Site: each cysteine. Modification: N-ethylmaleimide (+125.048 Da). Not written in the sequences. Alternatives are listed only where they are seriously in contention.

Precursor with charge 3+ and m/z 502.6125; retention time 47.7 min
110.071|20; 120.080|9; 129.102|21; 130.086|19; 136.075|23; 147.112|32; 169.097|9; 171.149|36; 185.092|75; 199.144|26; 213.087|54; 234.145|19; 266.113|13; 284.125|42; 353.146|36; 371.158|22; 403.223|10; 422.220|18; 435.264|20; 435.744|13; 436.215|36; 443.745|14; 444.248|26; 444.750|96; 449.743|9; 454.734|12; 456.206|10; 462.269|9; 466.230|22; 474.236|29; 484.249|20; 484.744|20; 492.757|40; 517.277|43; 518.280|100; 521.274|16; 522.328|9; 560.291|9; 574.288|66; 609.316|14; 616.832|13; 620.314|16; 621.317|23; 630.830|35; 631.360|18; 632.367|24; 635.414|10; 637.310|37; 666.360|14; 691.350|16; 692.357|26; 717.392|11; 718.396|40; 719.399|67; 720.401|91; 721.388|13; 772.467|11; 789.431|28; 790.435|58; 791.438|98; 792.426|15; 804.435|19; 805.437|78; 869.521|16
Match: RGPYYPHLYIVK
Certainty: confident, 99%
Molecular formula: C74H108N18O16; Calculated monoisotopic mass: 1504.8191 Da; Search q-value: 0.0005
Peak assignments: 110.071 is imm(H), 129.102 is y1-H2O, 130.086 is y1-NH3, 136.075 is imm(Y), 147.112 is y1, 435.264 is y7++, 436.215 is b7++, 484.249 is b8-NH3++, 492.757 is b8++, 522.328 is y4, 574.288 is b9++, 609.316 is a5, 630.830 is b10++, 635.414 is y5, 637.310 is b5, 772.467 is y6, 869.521 is y7

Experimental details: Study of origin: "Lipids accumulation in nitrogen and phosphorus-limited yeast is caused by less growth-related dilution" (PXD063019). The study covers Yarrowia lipolytica and Rhodotorula toruloides. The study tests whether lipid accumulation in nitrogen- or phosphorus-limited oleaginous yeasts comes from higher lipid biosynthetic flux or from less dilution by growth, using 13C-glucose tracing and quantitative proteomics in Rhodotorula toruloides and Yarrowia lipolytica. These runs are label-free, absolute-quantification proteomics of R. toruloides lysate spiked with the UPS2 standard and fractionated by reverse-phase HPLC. The proteins had been digested by trypsin. Fragmentation mode: HCD.